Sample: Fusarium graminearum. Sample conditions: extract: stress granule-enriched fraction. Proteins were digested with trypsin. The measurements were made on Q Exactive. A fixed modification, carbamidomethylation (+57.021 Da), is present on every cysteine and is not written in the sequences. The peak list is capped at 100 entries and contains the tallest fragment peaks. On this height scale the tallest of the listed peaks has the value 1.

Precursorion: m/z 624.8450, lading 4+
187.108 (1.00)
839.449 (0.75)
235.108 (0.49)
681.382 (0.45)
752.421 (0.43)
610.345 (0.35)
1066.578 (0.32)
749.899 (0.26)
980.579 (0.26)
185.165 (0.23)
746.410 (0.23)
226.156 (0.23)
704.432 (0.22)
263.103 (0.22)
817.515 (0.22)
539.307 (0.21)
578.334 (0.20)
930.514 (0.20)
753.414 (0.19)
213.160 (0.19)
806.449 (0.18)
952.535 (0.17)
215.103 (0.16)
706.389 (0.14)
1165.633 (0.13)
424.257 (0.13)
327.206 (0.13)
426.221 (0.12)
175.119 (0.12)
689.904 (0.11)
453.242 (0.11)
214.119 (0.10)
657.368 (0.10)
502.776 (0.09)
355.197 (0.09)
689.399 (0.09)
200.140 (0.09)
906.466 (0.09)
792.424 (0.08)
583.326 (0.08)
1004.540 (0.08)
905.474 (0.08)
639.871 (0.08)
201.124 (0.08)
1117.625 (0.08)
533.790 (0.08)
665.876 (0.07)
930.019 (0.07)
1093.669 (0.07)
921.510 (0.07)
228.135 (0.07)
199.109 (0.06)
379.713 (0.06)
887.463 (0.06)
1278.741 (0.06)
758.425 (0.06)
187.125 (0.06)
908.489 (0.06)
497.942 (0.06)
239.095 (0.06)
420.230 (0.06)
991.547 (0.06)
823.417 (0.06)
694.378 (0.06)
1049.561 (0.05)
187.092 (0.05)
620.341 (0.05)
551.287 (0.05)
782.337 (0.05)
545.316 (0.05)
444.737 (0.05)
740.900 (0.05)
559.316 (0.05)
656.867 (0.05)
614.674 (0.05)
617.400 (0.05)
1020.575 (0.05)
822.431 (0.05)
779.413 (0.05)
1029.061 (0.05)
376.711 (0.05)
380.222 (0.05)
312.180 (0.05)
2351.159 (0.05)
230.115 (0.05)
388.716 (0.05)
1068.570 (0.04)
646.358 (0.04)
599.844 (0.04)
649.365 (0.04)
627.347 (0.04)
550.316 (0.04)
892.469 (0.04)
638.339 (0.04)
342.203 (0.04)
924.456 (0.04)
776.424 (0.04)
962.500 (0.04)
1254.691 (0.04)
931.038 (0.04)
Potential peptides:
1. DVPKPTPGPTEVLVNLSAAALNHR (0.99)
Modified residues: none; Chemical formula: C110H182N32O34; Calculated mass: 2495.3496 Da; Explained intensity: 57%; Bonds covered: 17 of 23; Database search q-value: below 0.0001; Residues whose order the peaks leave open: D1-V2, P3-K4, P5-T6, P7-G8, P9-E11
Interpreted peaks: 187.108 -> a2; 839.449 -> y8; 681.382 -> y6; 752.421 -> y7; 610.345 -> y5; 1066.578 -> y10; 185.165 -> VL-CO internal; 226.156 -> PK internal; 539.307 -> y4; 578.334 -> PKPTPG internal; 213.160 -> VL internal; 952.535 -> y9; 215.103 -> b2; 1165.633 -> y11; 424.257 -> PKPT internal; 426.221 -> y3; 175.119 -> y1; 689.904 -> y13²⁺ 13C; 214.119 -> VN internal; 657.368 -> b13-H2O²⁺; 689.399 -> y13²⁺; 200.140 -> NL-CO internal; 792.424 -> b8; 583.326 -> y11²⁺; 639.871 -> y12²⁺; 201.124 -> LS internal; 533.790 -> y10²⁺; 930.019 -> y18²⁺; 921.510 -> y18-NH3²⁺; 228.135 -> NL internal; 199.109 -> PT internal; 1278.741 -> y12; 908.489 -> b18²⁺; 420.230 -> y8²⁺; 1049.561 -> y10-NH3; 620.341 -> y18³⁺; 551.287 -> b11-H2O²⁺; 822.431 -> y8-NH3; 1029.061 -> y20²⁺; 376.711 -> y7²⁺; 312.180 -> y2; 230.115 -> SAA internal; 638.339 -> b6; 342.203 -> EVL internal